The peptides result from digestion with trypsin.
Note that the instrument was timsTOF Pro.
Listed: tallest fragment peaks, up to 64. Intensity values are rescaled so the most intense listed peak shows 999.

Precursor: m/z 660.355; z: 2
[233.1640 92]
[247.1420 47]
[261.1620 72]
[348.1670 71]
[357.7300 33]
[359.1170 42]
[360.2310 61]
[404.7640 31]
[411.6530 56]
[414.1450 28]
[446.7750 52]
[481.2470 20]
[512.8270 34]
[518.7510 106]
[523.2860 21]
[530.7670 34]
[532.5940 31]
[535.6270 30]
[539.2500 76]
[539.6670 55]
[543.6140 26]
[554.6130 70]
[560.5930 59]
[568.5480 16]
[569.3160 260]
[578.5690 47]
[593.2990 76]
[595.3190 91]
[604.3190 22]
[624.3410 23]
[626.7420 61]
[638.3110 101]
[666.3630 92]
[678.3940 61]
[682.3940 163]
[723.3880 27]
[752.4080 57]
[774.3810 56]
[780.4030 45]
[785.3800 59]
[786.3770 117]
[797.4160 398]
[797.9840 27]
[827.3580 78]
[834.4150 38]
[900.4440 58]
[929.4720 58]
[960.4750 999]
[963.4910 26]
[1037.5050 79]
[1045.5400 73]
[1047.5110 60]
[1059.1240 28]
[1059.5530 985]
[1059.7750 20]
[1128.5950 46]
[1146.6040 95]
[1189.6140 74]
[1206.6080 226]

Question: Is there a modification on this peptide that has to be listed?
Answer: No, nothing to report.

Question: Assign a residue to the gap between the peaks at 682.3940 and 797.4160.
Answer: Gap: 115.0220 | Match: aspartate (D) | Residue mass: 115.0269

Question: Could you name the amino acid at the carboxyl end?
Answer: R, arginine.

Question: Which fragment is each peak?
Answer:
233.1640 a2
247.1420 internal FV
261.1620 b2
360.2310 b3
523.2860 b4
569.3160 y5
638.3110 b5
682.3940 y6
780.4030 y7-NH3
797.4160 y7
960.4750 y8
1059.5530 y9
1189.6140 y10-NH3
1206.6080 y10

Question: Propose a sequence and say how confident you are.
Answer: IFVYDLSHAVR
Match probability: 99%
Not ruled out: -